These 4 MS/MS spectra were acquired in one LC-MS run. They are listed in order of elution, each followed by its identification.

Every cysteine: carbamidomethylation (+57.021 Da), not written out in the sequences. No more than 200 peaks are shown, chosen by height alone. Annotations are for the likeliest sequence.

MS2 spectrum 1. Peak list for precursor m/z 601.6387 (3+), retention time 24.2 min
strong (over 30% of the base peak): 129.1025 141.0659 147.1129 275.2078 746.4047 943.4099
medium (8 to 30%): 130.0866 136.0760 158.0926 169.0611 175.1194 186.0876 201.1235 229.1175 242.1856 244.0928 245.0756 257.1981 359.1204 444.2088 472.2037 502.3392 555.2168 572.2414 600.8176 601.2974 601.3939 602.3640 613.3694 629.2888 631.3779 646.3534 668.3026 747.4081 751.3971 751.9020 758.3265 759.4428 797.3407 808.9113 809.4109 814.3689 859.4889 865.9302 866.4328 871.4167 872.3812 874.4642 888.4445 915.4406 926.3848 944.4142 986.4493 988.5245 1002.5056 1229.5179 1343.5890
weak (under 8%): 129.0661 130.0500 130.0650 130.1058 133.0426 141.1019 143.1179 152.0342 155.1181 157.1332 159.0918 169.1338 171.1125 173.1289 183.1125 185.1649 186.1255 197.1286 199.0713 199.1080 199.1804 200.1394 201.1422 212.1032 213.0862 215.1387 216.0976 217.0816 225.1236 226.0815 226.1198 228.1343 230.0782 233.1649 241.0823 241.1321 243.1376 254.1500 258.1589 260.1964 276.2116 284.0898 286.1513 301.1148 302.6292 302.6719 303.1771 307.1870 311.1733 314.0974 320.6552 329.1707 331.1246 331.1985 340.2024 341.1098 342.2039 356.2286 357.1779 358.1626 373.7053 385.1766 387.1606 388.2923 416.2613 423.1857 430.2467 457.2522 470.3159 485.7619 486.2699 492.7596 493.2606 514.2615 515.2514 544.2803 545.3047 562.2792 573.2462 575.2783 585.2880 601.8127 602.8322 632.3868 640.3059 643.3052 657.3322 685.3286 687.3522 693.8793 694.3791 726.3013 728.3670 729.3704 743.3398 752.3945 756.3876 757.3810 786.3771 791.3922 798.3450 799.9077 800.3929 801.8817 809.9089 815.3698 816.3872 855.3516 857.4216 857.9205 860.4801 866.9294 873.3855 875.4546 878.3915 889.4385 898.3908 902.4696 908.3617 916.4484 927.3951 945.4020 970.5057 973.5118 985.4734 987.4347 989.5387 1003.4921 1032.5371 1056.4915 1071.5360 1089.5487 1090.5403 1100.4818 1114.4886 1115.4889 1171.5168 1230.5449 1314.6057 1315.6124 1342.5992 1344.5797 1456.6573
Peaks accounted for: y(1) (147.1129), y(2) (275.2078), y(3) (388.2923), y(4) (502.3392), y(5) (631.3779), y(6) (746.4047), y(6)++ (373.7053), y(7) (859.4889), y(7)++ (430.2467), y(8) (988.5245), y(11)++ (693.8793), y(12)++ (751.3971), y(13)++ (808.9113), y(14)++ (865.9302), b(2) (186.0876), b(3) (301.1148), b(5) (572.2414), b(6) (685.3286), b(7) (814.3689), b(8) (943.4099), b(9) (1056.4915), b(10) (1171.5168), y(1)-H2O (129.1025), y(1)-NH3 (130.0866), y(2)-H2O (257.1981), y(5)-H2O (613.3694), y(5)-H2O++ (307.1870), y(8)-H2O++ (485.7619), y(13)-H2O++ (799.9077), y(13)-NH3++ (800.3929), y(14)-NH3++ (857.4216), b(2)-NH3 (169.0611), b(3)-NH3 (284.0898), b(5)-NH3 (555.2168), b(6)-NH3 (668.3026), b(7)-NH3 (797.3407), b(8)-NH3 (926.3848), a(2) (158.0926), a(6) (657.3322), a(7) (786.3771), int(NI-CO) (200.1394), int(LD-CO) (201.1235), int(EN-CO) (216.0976), int(DE-CO) (217.0816), int(EN-H2O) (226.0815), int(NI) (228.1343), int(LD) (229.1175), int(ND) (230.0782), int(IK) (242.1856), int(EN) (244.0928), int(DE) (245.0756), int(DEN-H2O) (341.1098), int(NIK) (356.2286), int(ENI) (357.1779), int(ELD) (358.1626), int(DEN) (359.1204), int(DDR) (387.1606), int(LDEN) (472.2037), int(DRLE) (514.2615), y(2) 13C (276.2116), b(5) 13C (573.2462), y(5) 13C (632.3868), y(11)++ 13C (694.3791), y(6) 13C (747.4081), y(12)++ 13C (751.9020), b(7)-NH3 13C (798.3450), y(13)++ 13C (809.4109), y(13)++ 13C2 (809.9089), b(7) 13C (815.3698), y(14)-NH3++ 13C (857.9205), y(14)++ 13C (866.4328), y(14)++ 13C2 (866.9294), b(8)-NH3 13C (927.3951), b(8) 13C (944.4142)
Top candidate: ANDDRLEELDENIKK via the M+1 peak [very high]
Formula: C74H124N22O30
Calculated monoisotopic mass: 1800.8854 Da

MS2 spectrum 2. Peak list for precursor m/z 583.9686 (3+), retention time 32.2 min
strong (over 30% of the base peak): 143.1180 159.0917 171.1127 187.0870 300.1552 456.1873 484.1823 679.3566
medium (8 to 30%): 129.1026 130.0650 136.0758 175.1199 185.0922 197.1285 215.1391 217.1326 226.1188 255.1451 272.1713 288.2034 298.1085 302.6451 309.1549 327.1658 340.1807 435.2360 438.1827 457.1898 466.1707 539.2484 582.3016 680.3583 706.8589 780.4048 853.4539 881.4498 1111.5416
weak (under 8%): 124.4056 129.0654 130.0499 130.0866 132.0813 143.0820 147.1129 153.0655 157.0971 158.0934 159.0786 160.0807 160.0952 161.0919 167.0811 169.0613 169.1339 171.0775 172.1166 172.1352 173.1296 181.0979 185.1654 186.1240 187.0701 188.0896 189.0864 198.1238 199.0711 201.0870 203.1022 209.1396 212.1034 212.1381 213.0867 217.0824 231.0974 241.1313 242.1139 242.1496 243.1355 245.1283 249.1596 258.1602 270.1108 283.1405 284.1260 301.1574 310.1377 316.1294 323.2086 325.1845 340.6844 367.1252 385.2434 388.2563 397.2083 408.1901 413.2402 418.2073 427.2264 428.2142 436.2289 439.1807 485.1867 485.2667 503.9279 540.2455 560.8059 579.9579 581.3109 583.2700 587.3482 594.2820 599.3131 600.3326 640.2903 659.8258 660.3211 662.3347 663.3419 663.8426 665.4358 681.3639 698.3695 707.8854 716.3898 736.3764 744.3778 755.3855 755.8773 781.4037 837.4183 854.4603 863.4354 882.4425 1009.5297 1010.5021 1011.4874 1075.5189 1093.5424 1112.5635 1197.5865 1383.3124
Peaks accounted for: y(1) (175.1199), y(2) (272.1713), y(3) (435.2360), y(4) (582.3016), y(5) (679.3566), y(5)++ (340.1807), y(6) (780.4048), y(7) (881.4498), y(8) (1010.5021), y(9) (1111.5416), b(2) (171.1127), b(3) (300.1552), b(4) (413.2402), y(1)-NH3 (158.0934), y(2)-NH3 (255.1451), y(3)-NH3 (418.2073), y(4)-NH3++ (283.1405), y(5)-NH3 (662.3347), y(7)-H2O (863.4354), y(9)-H2O (1093.5424), y(11)-H2O++ (659.8258), a(2) (143.1180), a(4) (385.2434), int(PQT-H2O) (309.1549), int(PQT) (327.1658), int(PFY) (408.1901), Imm-Y (136.0758), b(2) 13C (172.1166), b(3) 13C (301.1574), y(5)++ 13C (340.6844), y(5)-NH3 13C (663.3419), y(5) 13C (680.3583), y(5) 13C2 (681.3639), y(6) 13C (781.4037)
Top candidate: VAEIPQTETTPFYPR via the M+1 peak [very high]
Formula: C80H121N19O25
Calculated monoisotopic mass: 1747.8781 Da

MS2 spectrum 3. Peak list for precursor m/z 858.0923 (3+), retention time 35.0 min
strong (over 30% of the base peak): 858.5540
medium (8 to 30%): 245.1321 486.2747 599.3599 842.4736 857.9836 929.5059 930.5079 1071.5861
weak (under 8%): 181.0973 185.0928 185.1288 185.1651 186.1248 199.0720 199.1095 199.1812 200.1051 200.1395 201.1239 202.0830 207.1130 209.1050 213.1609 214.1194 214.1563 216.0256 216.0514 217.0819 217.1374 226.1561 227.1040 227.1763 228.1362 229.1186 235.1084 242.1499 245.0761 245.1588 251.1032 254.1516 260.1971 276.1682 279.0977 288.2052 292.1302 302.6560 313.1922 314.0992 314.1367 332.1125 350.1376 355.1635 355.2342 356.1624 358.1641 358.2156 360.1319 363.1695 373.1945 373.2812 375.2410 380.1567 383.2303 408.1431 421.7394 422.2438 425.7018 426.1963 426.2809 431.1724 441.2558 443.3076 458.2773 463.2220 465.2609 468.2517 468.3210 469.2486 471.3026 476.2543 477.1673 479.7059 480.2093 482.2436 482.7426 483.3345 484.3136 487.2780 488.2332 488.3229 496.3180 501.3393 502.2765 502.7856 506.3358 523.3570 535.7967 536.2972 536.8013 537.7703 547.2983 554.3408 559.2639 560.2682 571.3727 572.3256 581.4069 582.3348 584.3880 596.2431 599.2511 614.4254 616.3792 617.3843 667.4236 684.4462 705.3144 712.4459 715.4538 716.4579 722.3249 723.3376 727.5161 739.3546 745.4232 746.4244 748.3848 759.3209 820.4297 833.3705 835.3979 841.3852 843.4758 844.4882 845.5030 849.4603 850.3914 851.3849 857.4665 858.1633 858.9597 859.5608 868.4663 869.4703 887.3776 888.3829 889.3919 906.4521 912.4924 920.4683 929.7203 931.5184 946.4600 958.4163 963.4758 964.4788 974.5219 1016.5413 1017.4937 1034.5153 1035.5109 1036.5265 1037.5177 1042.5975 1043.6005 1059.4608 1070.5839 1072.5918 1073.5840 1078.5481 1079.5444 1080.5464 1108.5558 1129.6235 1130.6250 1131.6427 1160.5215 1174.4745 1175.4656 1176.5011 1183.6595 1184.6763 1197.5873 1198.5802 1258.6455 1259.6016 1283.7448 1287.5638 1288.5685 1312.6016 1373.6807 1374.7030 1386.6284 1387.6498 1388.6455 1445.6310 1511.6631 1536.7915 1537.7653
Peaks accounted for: y(2) (276.1682), y(3) (375.2410), y(4) (488.3229), y(5) (616.3792), y(6) (745.4232), y(7) (842.4736), y(7)++ (421.7394), y(8) (929.5059), y(8)++ (465.2609), y(9) (1042.5975), y(10) (1129.6235), y(11) (1258.6455), y(12) (1373.6807), b(4) (488.2332), b(5) (559.2639), b(6) (722.3249), b(7) (850.3914), b(7)++ (425.7018), b(8) (963.4758), b(8)++ (482.2436), b(9) (1034.5153), b(10) (1197.5873), b(11) (1312.6016), y(3)-NH3 (358.2156), y(4)-NH3 (471.3026), y(5)-NH3 (599.3599), y(8)-NH3 (912.4924), b(6)-NH3 (705.3144), b(7)-NH3 (833.3705), b(8)-NH3 (946.4600), b(9)-NH3 (1017.4937), b(13)-NH3 (1511.6631), int(DES-H2O) (314.0992), int(SPE) (314.1367), int(DES) (332.1125), int(AYD) (350.1376), int(PEQ) (355.1635), int(QAY) (363.1695), int(YDE) (408.1431), int(CAQA) (431.1724), int(LAYD) (463.2220), int(AYQL) (476.2543), y(7)++ 13C (422.2438), b(8)++ 13C (482.7426), b(5) 13C (560.2682), y(5) 13C (617.3843), y(6) 13C (746.4244), y(7) 13C (843.4758), y(8) 13C (930.5079), y(8) 13C2 (931.5184), b(8) 13C (964.4788), b(9) 13C (1035.5109), y(9) 13C (1043.6005), y(10) 13C (1130.6250), b(10) 13C (1198.5802)
Top candidate: KCAQAYQLAYDESISPEQLVTR via the M+2 peak [very high]
Formula: C111H176N30O38S
Calculated monoisotopic mass: 2569.2483 Da

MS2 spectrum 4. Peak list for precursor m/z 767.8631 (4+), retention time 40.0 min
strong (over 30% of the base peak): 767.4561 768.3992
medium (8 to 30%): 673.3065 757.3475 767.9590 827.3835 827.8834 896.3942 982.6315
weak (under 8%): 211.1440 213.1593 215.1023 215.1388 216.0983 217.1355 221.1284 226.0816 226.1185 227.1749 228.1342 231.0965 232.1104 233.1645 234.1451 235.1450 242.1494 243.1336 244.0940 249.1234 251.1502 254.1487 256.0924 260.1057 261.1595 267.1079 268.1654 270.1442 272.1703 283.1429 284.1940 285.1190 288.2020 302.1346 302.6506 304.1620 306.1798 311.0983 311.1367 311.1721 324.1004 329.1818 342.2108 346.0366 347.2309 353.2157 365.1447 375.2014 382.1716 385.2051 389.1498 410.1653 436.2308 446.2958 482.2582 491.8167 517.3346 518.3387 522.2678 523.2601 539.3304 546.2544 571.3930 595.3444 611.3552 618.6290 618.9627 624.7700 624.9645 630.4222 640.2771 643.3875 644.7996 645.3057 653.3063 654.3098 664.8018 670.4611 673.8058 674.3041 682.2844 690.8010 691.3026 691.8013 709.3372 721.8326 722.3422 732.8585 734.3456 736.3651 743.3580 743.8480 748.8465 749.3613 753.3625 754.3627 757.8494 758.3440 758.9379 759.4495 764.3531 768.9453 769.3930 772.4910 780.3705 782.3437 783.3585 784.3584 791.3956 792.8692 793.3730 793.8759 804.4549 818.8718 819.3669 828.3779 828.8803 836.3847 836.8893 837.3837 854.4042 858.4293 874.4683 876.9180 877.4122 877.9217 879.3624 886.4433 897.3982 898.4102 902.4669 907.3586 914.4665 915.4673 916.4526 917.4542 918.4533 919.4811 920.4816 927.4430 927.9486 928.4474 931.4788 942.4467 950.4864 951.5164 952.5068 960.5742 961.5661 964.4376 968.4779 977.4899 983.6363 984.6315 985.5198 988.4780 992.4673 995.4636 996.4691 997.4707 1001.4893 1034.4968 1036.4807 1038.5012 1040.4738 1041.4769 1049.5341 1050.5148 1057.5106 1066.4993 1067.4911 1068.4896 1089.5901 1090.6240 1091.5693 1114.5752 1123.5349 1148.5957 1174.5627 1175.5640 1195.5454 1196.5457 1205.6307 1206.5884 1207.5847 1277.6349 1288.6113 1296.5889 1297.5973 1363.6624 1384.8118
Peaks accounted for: y(2) (304.1620), y(3) (375.2014), y(4) (522.2678), y(5) (653.3063), y(6) (782.3437), y(7) (896.3942), y(8) (995.4636), y(9) (1066.4993), y(10) (1195.5454), y(11) (1296.5889), b(5) (436.2308), b(7) (709.3372), b(9) (917.4542), b(10) (988.4780), b(11)++ (523.2601), b(13)++ (644.7996), b(14)++ (673.3065), b(15)++ (721.8326), b(16)++ (757.3475), b(17)++ (792.8692), b(18)++ (836.3847), b(22)++ (1036.4807), y(7)-NH3 (879.3624), y(11)-NH3++ (640.2771), b(14)-NH3++ (664.8018), b(16)-NH3++ (748.8465), b(17)-NH3++ (784.3584), b(18)-H2O++ (827.3835), b(19)-H2O++ (876.9180), b(20)-H2O++ (927.4430), int(EN-CO) (216.0983), int(EN-H2O) (226.0816), int(GPA) (226.1185), int(GGL) (228.1342), int(TE) (231.0965), int(EN) (244.0940), int(LH) (251.1502), int(TEA) (302.1346), int(AASV) (329.1818), b(13)++ 13C (645.3057), y(5) 13C (654.3098), b(14)++ 13C (673.8058), b(14)++ 13C2 (674.3041), b(16)++ 13C (757.8494), b(16)++ 13C2 (758.3440), b(17)++ 13C (793.3730), b(17)++ 13C2 (793.8759), b(18)-H2O++ 13C (827.8834), b(18)-H2O++ 13C2 (828.3779), b(18)-H2O++ 13C3 (828.8803), b(18)++ 13C (836.8893), b(18)++ 13C2 (837.3837), b(19)-H2O++ 13C (877.4122), b(19)-H2O++ 13C2 (877.9217), y(7) 13C (897.3982), b(9) 13C (918.4533), b(20)-H2O++ 13C (927.9486), b(20)-H2O++ 13C2 (928.4474), y(8) 13C (996.4691), y(8) 13C2 (997.4707), y(10) 13C (1196.5457), y(11) 13C (1297.5973)
Top candidate: AGGLHCIAHAGENGPAASVTEAVNEMFAER via the M+2 peak [very high]
Formula: C128H200N40O44S2
Calculated monoisotopic mass: 3065.4084 Da

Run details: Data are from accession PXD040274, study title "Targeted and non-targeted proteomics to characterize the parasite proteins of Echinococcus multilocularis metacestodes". The sample material stems from Echinococcus multilocularis. The sample: material: metacestode vesicle tissue; method: nanoLC C18, Q Exactive, data-dependent label-free. The sample was digested using trypsin. Dissociation method: HCD.